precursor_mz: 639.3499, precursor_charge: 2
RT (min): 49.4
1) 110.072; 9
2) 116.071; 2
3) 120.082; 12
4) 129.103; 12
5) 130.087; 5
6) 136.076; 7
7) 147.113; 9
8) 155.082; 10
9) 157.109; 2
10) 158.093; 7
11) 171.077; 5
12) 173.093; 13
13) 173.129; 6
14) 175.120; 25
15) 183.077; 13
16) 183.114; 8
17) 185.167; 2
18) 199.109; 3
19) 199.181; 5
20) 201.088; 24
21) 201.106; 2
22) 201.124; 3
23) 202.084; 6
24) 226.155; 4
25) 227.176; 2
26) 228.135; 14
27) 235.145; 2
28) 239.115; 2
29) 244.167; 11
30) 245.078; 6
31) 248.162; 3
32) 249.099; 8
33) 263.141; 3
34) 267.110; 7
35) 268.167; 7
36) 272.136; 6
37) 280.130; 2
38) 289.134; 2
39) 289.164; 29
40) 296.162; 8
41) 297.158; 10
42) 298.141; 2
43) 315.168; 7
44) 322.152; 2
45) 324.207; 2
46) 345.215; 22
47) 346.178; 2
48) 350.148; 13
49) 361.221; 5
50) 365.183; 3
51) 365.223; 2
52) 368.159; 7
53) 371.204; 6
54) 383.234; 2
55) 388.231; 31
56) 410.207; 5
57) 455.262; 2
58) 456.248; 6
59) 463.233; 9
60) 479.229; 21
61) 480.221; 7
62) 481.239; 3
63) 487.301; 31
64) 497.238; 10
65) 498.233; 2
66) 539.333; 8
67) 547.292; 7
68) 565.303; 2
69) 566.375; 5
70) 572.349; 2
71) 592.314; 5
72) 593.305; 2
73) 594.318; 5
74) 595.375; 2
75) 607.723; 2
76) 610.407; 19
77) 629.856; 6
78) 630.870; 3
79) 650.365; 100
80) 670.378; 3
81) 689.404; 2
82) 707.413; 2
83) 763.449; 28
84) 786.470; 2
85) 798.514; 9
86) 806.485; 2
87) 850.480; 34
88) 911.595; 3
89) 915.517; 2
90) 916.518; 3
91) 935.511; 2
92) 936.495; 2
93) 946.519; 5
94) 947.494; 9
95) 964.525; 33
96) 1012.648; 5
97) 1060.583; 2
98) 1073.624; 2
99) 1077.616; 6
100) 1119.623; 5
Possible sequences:
* EALNSIYVVGGR (prob. 99%)
Mods: none; Precursor mass error: +6.0 ppm; Matched intensity: 58%; Backbone bonds with an ion: 9 of 11; From protein: Kelch-like protein 40 (KLHL40, Q2TBA0); Neutral mass: 1276.685 Da; Order not fixed by the main ion series: E1-A2
Labelled peaks:
y6: 650.365
y8: 850.480
y9: 964.525
y5: 487.301
y4: 388.231
y3: 289.164
y7: 763.449
y1: 175.120
b2: 201.088
internal LN: 228.135
b2-H2O: 183.077
a2: 173.093
internal LNS-H2O: 297.158
b5-H2O: 497.238
y9-NH3: 947.494
internal SI-H2O: 183.114
b3-H2O: 296.162
y1-NH3: 158.093
imm Y: 136.076
internal LNS: 315.168
internal NS: 202.084
y10: 1077.616
y3-NH3: 272.136
y4-NH3: 371.204
internal SI-CO: 173.129
b4-H2O: 410.207
y9-H2O: 946.519
internal SI: 201.124
internal YV: 263.141
y1-H2O: 157.109
y10-NH3: 1060.583
internal YV-CO: 235.145

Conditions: The sample was sourced from Homo sapiens. The data were collected using HCD fragmentation.